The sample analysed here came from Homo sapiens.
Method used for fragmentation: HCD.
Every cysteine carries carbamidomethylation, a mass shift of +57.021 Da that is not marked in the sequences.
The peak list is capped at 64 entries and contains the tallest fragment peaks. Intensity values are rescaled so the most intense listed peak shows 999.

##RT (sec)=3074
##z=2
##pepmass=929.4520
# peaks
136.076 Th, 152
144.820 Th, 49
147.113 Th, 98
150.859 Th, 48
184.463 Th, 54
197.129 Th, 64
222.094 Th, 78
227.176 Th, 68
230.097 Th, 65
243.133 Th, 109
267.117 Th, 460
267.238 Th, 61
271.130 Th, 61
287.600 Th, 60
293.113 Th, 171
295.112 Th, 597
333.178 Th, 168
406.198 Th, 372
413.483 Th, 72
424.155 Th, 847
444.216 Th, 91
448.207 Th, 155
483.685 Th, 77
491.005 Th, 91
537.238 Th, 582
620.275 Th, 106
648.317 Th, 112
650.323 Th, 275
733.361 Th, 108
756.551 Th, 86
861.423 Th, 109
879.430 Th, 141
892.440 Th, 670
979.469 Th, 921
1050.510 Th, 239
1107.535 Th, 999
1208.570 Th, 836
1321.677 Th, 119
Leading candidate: MYELLTGASPFTVDGEK
Assignment confidence: 0.99
Elemental formula: C83H128N18O28S; Calculated mass: 1856.8866 Da; Mass error: +1.5 ppm; Matched intensity: 89%; Source protein: Ribosomal protein S6 kinase alpha-5 (RPS6KA5, O75582); Residues: 245-261; Species: Homo sapiens; Measured neutral mass: 1856.889 Da; Order not fixed by the main ion series: M1-Y2, P10-F11, T12-V13, G15-E16
Fragment annotation:
m/z 147.113: y1
m/z 333.178: y3
m/z 448.207: y4
m/z 648.317: y6
m/z 892.440: y8
m/z 979.469: y9
m/z 1050.510: y10
m/z 1107.535: y11
m/z 1208.570: y12
m/z 1321.677: y13
m/z 295.112: b2
m/z 424.155: b3
m/z 537.238: b4
m/z 650.323: b5
m/z 879.430: b8
m/z 733.361: b6-H2O
m/z 861.423: b8-H2O
m/z 267.117: a2
m/z 227.176: int(LL)
m/z 243.133: int(EL)
m/z 293.113: int(YE)
m/z 406.198: int(YEL)
m/z 136.076: imm. Y